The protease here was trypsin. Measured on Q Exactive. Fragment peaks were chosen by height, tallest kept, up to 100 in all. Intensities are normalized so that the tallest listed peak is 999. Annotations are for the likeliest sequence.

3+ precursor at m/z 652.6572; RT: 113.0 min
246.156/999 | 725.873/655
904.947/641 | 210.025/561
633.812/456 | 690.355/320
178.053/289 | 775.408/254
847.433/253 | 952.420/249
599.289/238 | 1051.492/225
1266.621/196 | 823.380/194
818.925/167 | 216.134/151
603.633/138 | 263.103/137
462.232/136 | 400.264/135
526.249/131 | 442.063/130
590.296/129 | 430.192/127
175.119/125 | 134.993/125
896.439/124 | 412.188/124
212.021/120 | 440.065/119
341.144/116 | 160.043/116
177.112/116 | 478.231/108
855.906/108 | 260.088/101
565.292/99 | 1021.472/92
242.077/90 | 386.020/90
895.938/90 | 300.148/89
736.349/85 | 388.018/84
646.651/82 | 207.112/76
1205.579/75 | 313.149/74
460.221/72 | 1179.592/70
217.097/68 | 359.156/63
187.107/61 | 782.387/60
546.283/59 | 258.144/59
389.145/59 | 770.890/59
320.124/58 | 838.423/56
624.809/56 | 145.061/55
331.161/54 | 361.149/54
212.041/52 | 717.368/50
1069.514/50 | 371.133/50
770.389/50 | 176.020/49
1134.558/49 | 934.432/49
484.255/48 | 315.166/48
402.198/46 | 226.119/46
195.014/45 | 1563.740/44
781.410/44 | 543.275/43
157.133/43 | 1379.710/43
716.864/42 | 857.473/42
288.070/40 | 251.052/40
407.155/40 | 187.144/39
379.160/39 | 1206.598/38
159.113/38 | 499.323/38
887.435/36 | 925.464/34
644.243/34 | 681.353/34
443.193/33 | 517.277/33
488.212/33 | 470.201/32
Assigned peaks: int GS = 145.06, int SV-CO = 159.11, y1 = 175.12, int SV = 187.11, int SK = 216.13, int N[Deamidated]GS-H2O = 242.08, y2 = 246.16, int SVA = 258.14, int N[Deamidated]GS = 260.09, b2 = 263.10, y5++ = 300.15, int GSVA = 315.17, b3 = 320.12, int N[Deamidated]GSV = 359.16, a4 = 379.16, b4-H2O = 389.15, b4 = 407.16, y4 = 462.23, b5-H2O = 488.21, y9++ = 526.25, y15+++ = 546.28, y16+++ = 565.29, y10++ = 590.30, y5 = 599.29, y17+++ = 603.63, y11-H2O++ = 624.81, y11++ = 633.81, precursor-H2O+++ = 646.65, y12-H2O++ = 681.35, y13-H2O++ = 716.86, y13-H2O++ iso1 = 717.37, y13++ = 725.87, y6 = 736.35, y14++ = 775.41, y15++ = 818.93, y7 = 823.38, y16-H2O++ = 838.42, y16++ = 847.43, b16++ = 855.91, y17-H2O++ = 895.94, y17-NH3++ = 896.44, y17++ = 904.95, y8 = 952.42, y9 = 1051.49, y10 = 1179.59, y11 = 1266.62, y12 = 1379.71
Best hit: FN[Deamidated]GSVAISKVESHHTDAR
Assignment confidence: confident, 99%
Competing matches: none in contention
Modifications: deamidation on N2
Formula: C83H130N26O29
Precursor error: +0.0 ppm
Explained intensity: 62%
Backbone bonds with an ion: 16 of 17
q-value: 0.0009